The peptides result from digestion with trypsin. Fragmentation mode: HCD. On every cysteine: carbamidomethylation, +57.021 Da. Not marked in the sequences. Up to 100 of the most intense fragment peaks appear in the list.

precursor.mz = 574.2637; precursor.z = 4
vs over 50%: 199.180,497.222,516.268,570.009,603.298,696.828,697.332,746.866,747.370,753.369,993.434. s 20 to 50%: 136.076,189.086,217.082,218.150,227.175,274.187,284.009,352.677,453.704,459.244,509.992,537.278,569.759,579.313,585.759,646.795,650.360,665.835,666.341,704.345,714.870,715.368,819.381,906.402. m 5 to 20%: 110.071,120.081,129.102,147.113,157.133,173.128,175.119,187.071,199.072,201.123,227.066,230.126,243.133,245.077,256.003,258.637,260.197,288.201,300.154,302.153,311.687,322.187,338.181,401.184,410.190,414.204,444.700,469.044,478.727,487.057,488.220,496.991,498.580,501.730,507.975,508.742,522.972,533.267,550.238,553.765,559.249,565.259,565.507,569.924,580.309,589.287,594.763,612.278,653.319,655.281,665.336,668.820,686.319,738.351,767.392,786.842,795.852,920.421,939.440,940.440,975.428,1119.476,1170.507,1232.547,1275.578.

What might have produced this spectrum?
EDYHKSLEDALSSDTSGHFR, confident, 99%

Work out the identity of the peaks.
175.119 [y1] | 322.187 [y2] | 459.244 [y3] | 230.126 [y3^2] | 516.268 [y4] | 258.637 [y4^2] | 603.298 [y5] | 302.153 [y5^2] | 704.345 [y6] | 352.677 [y6^2] | 819.381 [y7] | 410.190 [y7^2] | 906.402 [y8] | 453.704 [y8^2] | 993.434 [y9] | 497.222 [y9^2] | 553.765 [y10^2] | 589.287 [y11^2] | 646.795 [y12^2] | 245.077 [b2] | 501.730 [b8^2] | 559.249 [b9^2] | 594.763 [b10^2] | 795.852 [b14^2] | 401.184 [y7-H2O^2] | 444.700 [y8-H2O^2] | 975.428 [y9-H2O] | 488.220 [y9-H2O^2] | 227.066 [b2-H2O] | 655.281 [b5-H2O] | 550.238 [b9-H2O^2] | 1170.507 [b10-H2O] | 585.759 [b10-H2O^2] | 786.842 [b14-H2O^2] | 217.082 [a2] | 569.759 [prec-H2O^4] | 570.009 [prec-NH3^4] | 173.128 [internal SL-CO] | 187.071 [internal DA] | 189.086 [internal TS] | 201.123 [internal SL] | 243.133 [internal LE] | 300.154 [internal DAL] | 110.071 [imm. H] | 120.081 [imm. F] | 136.076 [imm. Y]

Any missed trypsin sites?
No cut occurred after K5, so the count is 1.